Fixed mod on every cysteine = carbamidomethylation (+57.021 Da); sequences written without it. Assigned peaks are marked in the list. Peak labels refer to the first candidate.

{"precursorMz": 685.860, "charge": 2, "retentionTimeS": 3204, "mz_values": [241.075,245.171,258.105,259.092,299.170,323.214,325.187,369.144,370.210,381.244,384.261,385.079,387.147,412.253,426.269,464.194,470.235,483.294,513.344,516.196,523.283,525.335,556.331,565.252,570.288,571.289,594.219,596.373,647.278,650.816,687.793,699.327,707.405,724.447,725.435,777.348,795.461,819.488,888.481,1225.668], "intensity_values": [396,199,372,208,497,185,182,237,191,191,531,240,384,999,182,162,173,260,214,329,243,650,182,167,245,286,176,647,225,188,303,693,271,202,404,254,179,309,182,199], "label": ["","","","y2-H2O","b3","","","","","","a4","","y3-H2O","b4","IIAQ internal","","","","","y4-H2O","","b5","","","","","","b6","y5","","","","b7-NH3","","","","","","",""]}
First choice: AINIIAQLEQEE
Reliability: 0.90
Modifications: none; Chemical formula: C59H99N15O22; Calculated mass: 1369.7089 Da; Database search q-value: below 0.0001; Taxon: Caulobacter vibrioides; Measured neutral mass: 1369.705 Da

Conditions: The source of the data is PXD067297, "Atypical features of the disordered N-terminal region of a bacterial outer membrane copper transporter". Sample source (organism): Caulobacter vibrioides NA1000. Sample details: strain: NA1000; medium: PYE. Protein digestion was performed with trypsin. Instrument: timsTOF Pro.